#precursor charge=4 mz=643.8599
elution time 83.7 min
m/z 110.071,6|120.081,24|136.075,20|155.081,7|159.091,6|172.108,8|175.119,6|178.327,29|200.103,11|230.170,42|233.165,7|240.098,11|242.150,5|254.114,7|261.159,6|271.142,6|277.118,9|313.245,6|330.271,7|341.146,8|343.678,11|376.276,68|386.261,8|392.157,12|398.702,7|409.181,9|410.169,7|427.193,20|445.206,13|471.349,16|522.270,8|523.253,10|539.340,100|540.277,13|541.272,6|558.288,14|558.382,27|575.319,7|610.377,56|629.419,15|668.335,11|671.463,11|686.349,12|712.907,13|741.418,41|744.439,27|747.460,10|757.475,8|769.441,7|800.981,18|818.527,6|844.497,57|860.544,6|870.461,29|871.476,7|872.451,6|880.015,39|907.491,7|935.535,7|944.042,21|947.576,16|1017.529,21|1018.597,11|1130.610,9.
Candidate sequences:
1. QAASSLQQASLK[+229.1629]LFEMAYK[+229.1629] (very strong)
Modified residues: a TMT 6/10/11-plex tag on K12 and a TMT 6/10/11-plex tag on K19
Error: -1.2 ppm
Backbone bonds with an ion: 16 of 18
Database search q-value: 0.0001
Protein match: Stress-70 protein, mitochondrial (HSPA9, P38646)
Location: 635-653
Protein's organism: Homo sapiens
Order not fixed by the main ion series: Q1-A2
Peak labels:
  120.081 imm. F
  136.075 imm. Y
  172.108 a2+
  200.103 b2+
  230.170 whole tag
  233.165 int LF-CO
  242.150 int LQ
  254.114 b3-NH3+
  261.159 int LF
  271.142 b3+
  277.118 int FE
  341.146 b4-NH3+
  376.276 y1+
  427.193 b5-H2O+
  445.206 b5+
  471.349 int LK[+229.1629]
  539.340 y2+
  540.277 b6-H2O+
  558.288 b6+
  558.382 int SLK[+229.1629]
  610.377 y3+
  629.419 int ASLK[+229.1629]
  668.335 b7-H2O+
  671.463 int SLK[+229.1629]L
  686.349 b7+
  712.907 b12-H2O++
  741.418 y4+
  744.439 y8++
  747.460 int K[+229.1629]LFE
  800.981 y9++
  844.497 y10++
  870.461 y5+
  880.015 y11++
  935.535 y12-NH3++
  944.042 y12++
  1017.529 y6+
  1130.610 y7+

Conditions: The sample derives from Homo sapiens. Recorded for this sample: material: cultured cells. Proteins were subjected to digestion with trypsin. Fragmentation by HCD; spectra measured on Orbitrap Fusion Lumos.